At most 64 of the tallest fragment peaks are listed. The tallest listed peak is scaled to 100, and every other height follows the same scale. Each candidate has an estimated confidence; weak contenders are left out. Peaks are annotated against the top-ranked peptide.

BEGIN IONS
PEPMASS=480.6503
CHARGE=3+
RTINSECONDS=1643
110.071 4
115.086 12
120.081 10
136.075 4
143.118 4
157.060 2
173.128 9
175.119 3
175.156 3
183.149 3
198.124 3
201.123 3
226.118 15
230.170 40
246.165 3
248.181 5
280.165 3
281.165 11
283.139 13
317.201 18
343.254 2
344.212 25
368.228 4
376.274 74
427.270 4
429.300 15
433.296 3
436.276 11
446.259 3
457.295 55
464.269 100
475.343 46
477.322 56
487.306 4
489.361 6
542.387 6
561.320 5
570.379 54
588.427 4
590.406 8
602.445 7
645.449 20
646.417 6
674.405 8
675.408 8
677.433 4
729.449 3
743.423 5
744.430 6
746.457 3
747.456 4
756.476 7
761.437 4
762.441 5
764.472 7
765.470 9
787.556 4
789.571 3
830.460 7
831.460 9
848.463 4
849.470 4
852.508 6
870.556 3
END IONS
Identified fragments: 376.274 is y(1) +K(tmt) | 475.343 is y(2) +V | 588.427 is y(3) +I | 645.449 is y(4) +G | 870.556 is y(6) +PQ | 344.212 is b(1) +(tmt)-N | 457.295 is b(2) +L | 570.379 is b(3) +I | 852.508 is b(6) +PQG | 756.476 is y(5)-NH3 | 427.270 is y(6)-NH3^2 | 429.300 is a(2) | 542.387 is a(3) | 283.139 is internal-PQG | 230.170 is intact tag
Best hit: (tmt)-NLIPQGIVK(tmt)
Confidence: 0.99
Could also be: -
Chemical formula: C61[13C]8H120N14[15N]2O16; Calculated mass: 1438.9277 Da; Explained intensity: 47%; Cleavages seen: 7 of 8; From protein: Tumor suppressor 2, mitochondrial calcium regulator (TUSC2, A0A1D5PMP7); Residues: 87-95; Protein's organism: Gallus gallus; Neutral mass: 1438.929 Da
Likely also present: (tmt)-SFPISSLTK(tmt)/3 at m/z 479.96, with 464.269 is b(2) | 477.322 is y(2) | 561.320 is b(3) | 590.406 is y(3) | 674.405 is b(4) | 677.433 is y(4) | 761.437 is b(5) | 764.472 is y(5) | 848.463 is b(6)

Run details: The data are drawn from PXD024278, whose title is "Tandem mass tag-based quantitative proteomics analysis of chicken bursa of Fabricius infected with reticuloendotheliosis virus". The biological material was derived from Gallus gallus. The protease here was trypsin. Tandem mass spectra were obtained on Q Exactive Plus by means of HCD fragmentation.